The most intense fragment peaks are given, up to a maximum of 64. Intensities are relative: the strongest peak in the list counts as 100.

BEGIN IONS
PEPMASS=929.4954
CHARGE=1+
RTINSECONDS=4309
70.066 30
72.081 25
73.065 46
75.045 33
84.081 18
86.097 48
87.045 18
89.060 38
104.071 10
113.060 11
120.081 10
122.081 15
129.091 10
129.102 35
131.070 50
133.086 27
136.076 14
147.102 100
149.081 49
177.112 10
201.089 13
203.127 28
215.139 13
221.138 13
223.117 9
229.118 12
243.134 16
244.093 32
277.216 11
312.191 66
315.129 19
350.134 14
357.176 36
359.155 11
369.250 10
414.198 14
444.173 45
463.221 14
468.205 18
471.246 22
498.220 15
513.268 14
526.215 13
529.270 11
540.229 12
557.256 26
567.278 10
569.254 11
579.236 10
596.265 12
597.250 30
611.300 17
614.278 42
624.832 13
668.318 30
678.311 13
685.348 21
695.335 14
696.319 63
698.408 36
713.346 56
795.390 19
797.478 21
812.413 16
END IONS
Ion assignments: b2 201.089, b3 315.129, b4 444.173, b5 557.256, b6 614.278, b7 713.346, b8 812.413, b5-NH3 540.229, b6-H2O 596.265, b6-NH3 597.250, b7-H2O 695.335, b7-NH3 696.319, b8-NH3 795.390, a7 685.348, internal NEL 357.176, internal LGVV 369.250, internal NELG 414.198, imm. V 72.081, imm. L/I 86.097
Ranked matches:
* AENELGVVV, probability 99%
Theoretical neutral mass: 928.4866 Da; Precursor error: +1.7 ppm; Share of listed intensity explained: 34%; Bond coverage: 7 of 8; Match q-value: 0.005; Protein: Exosome complex component CSL4 (EXOSC1, Q9Y3B2); Residues: 147-155; Protein's organism: Homo sapiens; Stretches of unproven order: A1-E2

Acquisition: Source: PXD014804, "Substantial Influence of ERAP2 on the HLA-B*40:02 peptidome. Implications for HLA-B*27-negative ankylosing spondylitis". The specimen is from Homo sapiens. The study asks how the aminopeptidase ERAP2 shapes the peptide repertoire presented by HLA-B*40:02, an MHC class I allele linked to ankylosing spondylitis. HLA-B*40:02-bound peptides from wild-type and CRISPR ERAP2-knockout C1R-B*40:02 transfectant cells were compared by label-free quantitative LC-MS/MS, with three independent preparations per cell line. Data were acquired on peptides that had not been treated with a protease. The fragmentation method was HCD, and the measurements were made on Q Exactive.